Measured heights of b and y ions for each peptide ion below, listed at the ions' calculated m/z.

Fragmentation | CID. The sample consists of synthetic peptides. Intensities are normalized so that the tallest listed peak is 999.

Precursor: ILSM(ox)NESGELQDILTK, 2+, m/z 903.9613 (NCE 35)
314.207 14 b3
361.245 272 y3
461.243 41 b4
474.329 136 y4
480.274 2 y8(2+)
552.301 2 y10(2+)
575.286 30 b5
589.356 280 y5
673.844 16 y12(2+)
704.328 118 b6
717.414 277 y6
747.361 76 y13(2+)
790.877 999 y14(2+)
830.498 450 y7
847.419 162 y15(2+)
848.382 26 b8
959.541 190 y8
977.424 104 b9
1016.562 538 y9
1090.509 98 b10
1103.594 995 y10
1218.567 120 b11
1232.637 225 y11
1333.594 177 b12
1346.680 341 y12
1446.678 253 b13
1493.715 39 y13
1559.762 137 b14
1580.747 132 y14
1660.810 41 b15
1693.831 1 y15

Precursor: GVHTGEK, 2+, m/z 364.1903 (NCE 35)
147.113 74 y1
157.097 75 b2
198.106 15 b4(2+)
276.155 53 y2
286.145 551 y5(2+)
291.138 18 b6(2+)
294.156 47 b3
333.177 133 y3
335.680 999 y6(2+)
434.225 115 y4
452.225 23 b5
571.283 117 y5
581.268 97 b6
670.352 50 y6

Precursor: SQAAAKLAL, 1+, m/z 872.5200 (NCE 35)
287.135 33 b3
316.223 1 y3
358.172 54 b4
429.209 202 b5
444.318 82 y4
515.355 60 y5
557.304 140 b6
586.392 39 y6
657.429 52 y7
670.388 999 b7
741.425 903 b8
785.488 2 y8

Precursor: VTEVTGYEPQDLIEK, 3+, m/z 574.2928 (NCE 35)
195.123 3 y3(2+)
201.123 19 b2
276.155 24 y2
309.179 5 y5(2+)
330.166 29 b3
373.208 12 y6(2+)
389.239 31 y3
421.735 999 y7(2+)
429.234 13 b4
486.256 60 y8(2+)
502.324 41 y4
530.282 30 b5
567.787 208 y9(2+)
587.304 18 b6
596.298 6 y10(2+)
617.350 98 y5
646.822 12 y11(2+)
696.356 15 y12(2+)
745.409 26 y6
750.367 51 b7
760.878 52 y13(2+)
842.462 402 y7
879.409 119 b8
971.504 10 y8
976.462 1 b9
1104.521 1 b10
1134.568 1 y9
1191.589 1 y10
1332.632 1 b12

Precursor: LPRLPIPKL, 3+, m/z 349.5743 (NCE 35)
132.102 10 y1
179.128 33 y3(2+)
184.126 5 b3(2+)
211.144 16 b2
240.668 32 b4(2+)
260.197 32 y2
284.197 77 y5(2+)
289.195 888 b5(2+)
340.739 50 y6(2+)
357.250 641 y3
367.245 16 b3
394.263 5 b7(2+)
418.789 54 y7(2+)
458.311 17 b8(2+)
467.316 999 y8(2+)
470.334 30 y4
480.329 115 b4
567.386 30 y5
577.382 73 b5
680.471 1 y6
690.466 26 b6

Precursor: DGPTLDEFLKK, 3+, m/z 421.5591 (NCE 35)
138.108 2 y2(2+)
147.113 20 y1
173.056 85 b2
194.650 7 y3(2+)
268.184 41 y4(2+)
270.108 8 b3
275.208 11 y2
371.156 18 b4
388.292 17 y3
390.219 136 y6(2+)
446.761 187 y7(2+)
484.240 14 b5
497.284 217 y8(2+)
535.360 12 y4
545.811 999 y9(2+)
558.782 18 b10(2+)
574.322 162 y10(2+)
599.267 29 b6
664.403 7 y5
728.310 9 b7
779.430 5 y6
892.514 3 y7
988.462 6 b9
993.562 1 y8

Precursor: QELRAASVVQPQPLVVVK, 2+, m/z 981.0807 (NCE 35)
345.250 131 y3
371.193 31 b3
444.318 81 y4
477.772 18 b9(2+)
527.294 42 b4
541.801 55 b10(2+)
557.402 61 y5
590.328 52 b11(2+)
598.331 22 b5
603.384 17 y11(2+)
646.900 67 y12(2+)
654.357 280 b12(2+)
654.455 280 y6
669.368 107 b6
682.419 87 y13(2+)
717.938 20 y14(2+)
756.400 42 b7
759.425 82 b14(2+)
782.513 48 y7
795.988 70 y15(2+)
808.960 283 b15(2+)
852.530 862 y16(2+)
855.468 232 b8
858.494 184 b16(2+)
879.566 595 y8
908.028 99 b17(2+)
954.537 383 b9
1082.595 999 b10
1106.693 162 y10
1179.648 32 b11
1205.762 40 y11
1292.794 89 y12
1307.707 544 b12
1363.831 31 y13
1404.759 6 b13
1434.868 101 y14
1517.844 93 b14
1590.969 6 y15
1616.912 254 b15
1704.053 5 y16
1715.980 80 b16